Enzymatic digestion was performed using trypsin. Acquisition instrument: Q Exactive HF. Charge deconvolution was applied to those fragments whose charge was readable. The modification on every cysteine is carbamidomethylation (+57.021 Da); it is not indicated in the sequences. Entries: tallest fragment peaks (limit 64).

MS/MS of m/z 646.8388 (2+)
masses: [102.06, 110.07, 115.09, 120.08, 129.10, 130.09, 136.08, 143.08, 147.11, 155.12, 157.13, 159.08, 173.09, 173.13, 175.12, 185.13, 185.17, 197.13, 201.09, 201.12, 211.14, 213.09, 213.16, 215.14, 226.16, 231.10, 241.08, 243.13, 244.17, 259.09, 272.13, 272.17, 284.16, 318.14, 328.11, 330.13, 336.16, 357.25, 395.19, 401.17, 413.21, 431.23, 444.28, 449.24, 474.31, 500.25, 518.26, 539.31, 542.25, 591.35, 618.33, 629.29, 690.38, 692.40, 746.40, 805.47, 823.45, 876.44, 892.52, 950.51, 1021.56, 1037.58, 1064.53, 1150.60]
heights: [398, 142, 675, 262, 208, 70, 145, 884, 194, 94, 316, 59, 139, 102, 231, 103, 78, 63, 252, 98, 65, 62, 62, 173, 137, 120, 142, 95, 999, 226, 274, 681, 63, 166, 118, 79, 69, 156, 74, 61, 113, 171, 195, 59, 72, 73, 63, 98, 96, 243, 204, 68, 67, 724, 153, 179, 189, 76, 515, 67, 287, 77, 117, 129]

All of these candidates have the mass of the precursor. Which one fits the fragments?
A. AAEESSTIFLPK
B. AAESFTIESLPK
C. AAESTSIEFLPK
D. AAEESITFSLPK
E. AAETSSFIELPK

D; AAEESITFSLPK. Matched b and y ions stand at 10 for A, 8 for B, 7 for C, 12 for D and 7 for E.

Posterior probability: 0.99
Ions assigned: immonium E = 102.06 | a2 = 115.09 | immonium F = 120.08 | y1-H2O = 129.10 | y1-NH3 = 130.09 | b2 = 143.08 | y1 = 147.11 | internal-AE-CO = 173.09 | internal-SI-CO = 173.13 | internal-IT-H2O = 197.13 | internal-AE = 201.09 | internal-SI = 201.12 | internal-LP = 211.14 | internal-IT = 215.14 | y2-H2O = 226.16 | internal-EE-CO = 231.10 | internal-EE-H2O = 241.08 | y2 = 244.17 | internal-EE = 259.09 | b3 = 272.13 | internal-TFS-H2O = 318.14 | internal-AEE = 330.13 | internal-TFS = 336.16 | y3 = 357.25 | b4 = 401.17 | y4 = 444.28 | internal-SITF = 449.24 | y5 = 591.35 | y6 = 692.40 | y8 = 892.52 | y9 = 1021.56 | y10 = 1150.60